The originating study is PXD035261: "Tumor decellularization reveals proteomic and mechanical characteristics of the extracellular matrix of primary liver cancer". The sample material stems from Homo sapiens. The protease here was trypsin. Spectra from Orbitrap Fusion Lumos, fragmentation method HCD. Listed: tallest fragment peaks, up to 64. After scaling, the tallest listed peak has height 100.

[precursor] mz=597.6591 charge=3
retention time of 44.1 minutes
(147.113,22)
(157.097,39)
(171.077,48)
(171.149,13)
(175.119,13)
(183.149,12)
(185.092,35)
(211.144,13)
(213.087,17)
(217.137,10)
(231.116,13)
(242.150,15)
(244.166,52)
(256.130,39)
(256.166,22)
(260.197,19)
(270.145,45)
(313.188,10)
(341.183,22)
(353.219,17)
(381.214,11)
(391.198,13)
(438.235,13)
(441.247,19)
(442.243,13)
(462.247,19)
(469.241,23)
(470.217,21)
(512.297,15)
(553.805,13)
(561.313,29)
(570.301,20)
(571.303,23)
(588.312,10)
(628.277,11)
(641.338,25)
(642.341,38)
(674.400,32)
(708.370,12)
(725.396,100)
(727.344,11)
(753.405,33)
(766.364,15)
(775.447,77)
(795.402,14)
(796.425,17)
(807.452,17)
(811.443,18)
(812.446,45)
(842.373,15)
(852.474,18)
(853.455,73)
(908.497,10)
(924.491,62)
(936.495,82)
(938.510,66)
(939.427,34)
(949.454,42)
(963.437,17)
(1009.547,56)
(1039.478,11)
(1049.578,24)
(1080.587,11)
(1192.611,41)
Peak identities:
147.113  y1+
244.166  y2+
1192.611  y10+
157.097  b2+
256.166  b3+
341.183  y3-H2O+
Suggested sequence: GVVVMIPSYVLHHDPK 90%
Mods: none
Molecular formula: C83H131N21O21S
Explained intensity: 11%
Cleavages seen: 5 of 15
Species: Homo sapiens
Observed mass: 1789.955 Da
Residues whose order the peaks leave open: G1-V2, V4-I6, P7-D14
Another precursor seems to contribute: SPAYTLVWTR [z=2] - y1+ 175.119, b2+ 185.092, b3+ 256.130, y3+ 462.247, y4+ 561.313, y5+ 674.400, y6+ 775.447, y7+ 938.510, y8+ 1009.547